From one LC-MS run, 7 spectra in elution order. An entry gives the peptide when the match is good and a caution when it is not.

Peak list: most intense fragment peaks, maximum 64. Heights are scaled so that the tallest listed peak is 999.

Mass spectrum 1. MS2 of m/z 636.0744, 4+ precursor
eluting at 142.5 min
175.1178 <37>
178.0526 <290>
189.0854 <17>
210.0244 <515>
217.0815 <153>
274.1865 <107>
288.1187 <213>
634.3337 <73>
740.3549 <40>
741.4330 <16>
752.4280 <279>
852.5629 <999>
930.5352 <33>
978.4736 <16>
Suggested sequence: GHGHEGAKHEAPATVLNSLMQVTR at M+1 (60%)
Measured neutral mass: 2540.268 Da (M+1 peak)
Fragment annotation: y1 at 175.1178 | b6²⁺ at 288.1187 | y5 at 634.3337 | b15²⁺ at 740.3549

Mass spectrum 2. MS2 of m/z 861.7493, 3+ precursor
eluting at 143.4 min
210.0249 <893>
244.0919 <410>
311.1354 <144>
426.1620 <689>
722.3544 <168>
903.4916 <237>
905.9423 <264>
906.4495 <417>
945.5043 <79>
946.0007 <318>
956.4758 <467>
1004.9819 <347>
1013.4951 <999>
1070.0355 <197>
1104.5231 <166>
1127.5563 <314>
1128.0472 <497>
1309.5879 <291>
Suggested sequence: EAGADINTGEDWIELDMHGKRPK at M+1 (60%)
Measured neutral mass: 2582.226 Da (M+1 peak)
Fragment annotation: GAD internal at 244.0919 | b4-H2O at 311.1354 | b5-H2O at 426.1620 | y15²⁺ at 905.9423 | y15²⁺+i at 906.4495 | y16²⁺ at 956.4758 | y17-NH3²⁺ at 1004.9819 | y17²⁺ at 1013.4951 | y18²⁺ at 1070.0355 | y19²⁺ at 1127.5563

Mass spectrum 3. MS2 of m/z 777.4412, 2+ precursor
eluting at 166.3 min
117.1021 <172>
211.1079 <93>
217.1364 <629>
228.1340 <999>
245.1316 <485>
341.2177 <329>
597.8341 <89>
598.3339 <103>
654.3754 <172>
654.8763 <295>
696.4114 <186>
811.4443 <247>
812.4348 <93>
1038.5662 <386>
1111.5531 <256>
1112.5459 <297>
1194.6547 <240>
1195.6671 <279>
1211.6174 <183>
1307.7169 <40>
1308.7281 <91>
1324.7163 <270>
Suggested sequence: MLLGVNIDHVATLR at M+2 (90%)
Backbone bonds with an ion: 5 of 13 | Organism: Pseudomonas putida | Measured neutral mass: 1552.868 Da (M+2 peak) | Order taken from the database: M1-L2, G4-V5, N6-I7, H9-R14
Fragment annotation: a2 at 217.1364 | NI internal at 228.1340 | b2 at 245.1316 | y11²⁺ at 597.8341 | y11²⁺+i at 598.3339 | y12²⁺ at 654.3754 | y12²⁺+i at 654.8763 | y6 at 696.4114 | y7 at 811.4443 | y9 at 1038.5662 | y11 at 1194.6547 | y11+i at 1195.6671 | y12 at 1307.7169 | y12+i at 1308.7281

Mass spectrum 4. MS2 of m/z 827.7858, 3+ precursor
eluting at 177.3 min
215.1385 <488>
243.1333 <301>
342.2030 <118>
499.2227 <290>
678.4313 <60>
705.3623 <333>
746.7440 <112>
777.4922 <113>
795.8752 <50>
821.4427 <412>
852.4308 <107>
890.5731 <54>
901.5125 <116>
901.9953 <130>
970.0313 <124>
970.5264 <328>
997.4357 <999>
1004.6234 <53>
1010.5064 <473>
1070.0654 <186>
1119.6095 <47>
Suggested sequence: EIVAEHGFELVDHNLVLYVRK at M+1 (90%)
Backbone bonds with an ion: 8 of 20 | Organism: Pseudomonas putida | Measured neutral mass: 2480.336 Da (M+1 peak) | Order taken from the database: E1-I2, A4-E5, G7-H13, L17-K21
Fragment annotation: a2 at 215.1385 | b2 at 243.1333 | b3 at 342.2030 | y5 at 678.4313 | y19³⁺ at 746.7440 | y6 at 777.4922 | b14²⁺ at 795.8752 | precursor-H2O³⁺ at 821.4427 | b15²⁺ at 852.4308 | y7 at 890.5731 | y15²⁺ at 901.5125 | y16²⁺ at 970.0313 | y16²⁺+i at 970.5264 | y8 at 1004.6234 | y18²⁺ at 1070.0654 | y19²⁺ at 1119.6095

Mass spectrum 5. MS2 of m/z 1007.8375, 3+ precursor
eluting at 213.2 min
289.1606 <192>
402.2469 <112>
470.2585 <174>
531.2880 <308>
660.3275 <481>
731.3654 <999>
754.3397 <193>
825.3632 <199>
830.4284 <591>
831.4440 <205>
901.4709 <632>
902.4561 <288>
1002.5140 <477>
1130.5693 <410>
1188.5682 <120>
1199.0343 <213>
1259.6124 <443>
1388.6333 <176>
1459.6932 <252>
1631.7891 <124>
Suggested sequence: TVSSIQAM(ox)NQQIATAAEEQTAVAEEINR at M+2 (80%); alternatively TVSSIQAM(ox)N(deam)QQIATAAEEQTAVAEEINR at M+1 (5%)
The extra dalton could be deamidation or an isotope peak.
Organism: Pseudomonas putida | Measured neutral mass: 3020.491 Da (M+2 peak)
Fragment annotation under the best match: y2 at 289.1606 | y3 at 402.2469 | b5-H2O at 470.2585 | y4 at 531.2880 | y5 at 660.3275 | y6 at 731.3654 | y7 at 830.4284 | y8 at 901.4709 | y9 at 1002.5140 | y10 at 1130.5693 | y11 at 1259.6124 | y13 at 1459.6932 | b16 at 1631.7891

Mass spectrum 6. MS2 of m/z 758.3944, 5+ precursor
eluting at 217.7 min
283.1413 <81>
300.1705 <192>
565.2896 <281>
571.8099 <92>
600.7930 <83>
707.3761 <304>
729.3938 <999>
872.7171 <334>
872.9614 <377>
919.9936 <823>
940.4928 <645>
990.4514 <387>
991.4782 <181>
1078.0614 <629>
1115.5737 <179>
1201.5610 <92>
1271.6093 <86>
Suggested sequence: VVFEHITTSDAAQFVTEAPANVGATITAQHLLYNR at M+3 (60%)
Measured neutral mass: 3786.936 Da (M+3 peak)
Fragment annotation: b10²⁺ at 565.2896 | b11²⁺ at 600.7930 | b6-H2O at 707.3761 | y13²⁺ at 729.3938 | y17²⁺ at 919.9936 | y9 at 1115.5737 | b12 at 1271.6093

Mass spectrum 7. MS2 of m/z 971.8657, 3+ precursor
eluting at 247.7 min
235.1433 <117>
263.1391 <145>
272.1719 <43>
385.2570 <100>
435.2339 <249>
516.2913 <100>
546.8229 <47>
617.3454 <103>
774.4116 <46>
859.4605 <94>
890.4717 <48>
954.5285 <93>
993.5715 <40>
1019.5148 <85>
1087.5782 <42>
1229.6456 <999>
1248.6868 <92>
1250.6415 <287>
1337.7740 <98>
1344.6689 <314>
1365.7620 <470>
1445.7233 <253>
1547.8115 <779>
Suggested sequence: unidentified
Measured neutral mass: 2912.575 Da

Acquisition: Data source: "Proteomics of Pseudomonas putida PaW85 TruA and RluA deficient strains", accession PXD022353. The sample analysed here came from Pseudomonas putida KT2440. Sample details: strain: PaW85 (KT2440 isogenic); material: whole cells; genotype: truA deletion; medium: M9 glucose + casamino acids; time: mid-log phase. The digest was prepared with trypsin. Measurements were performed with LTQ Orbitrap XL as the instrument.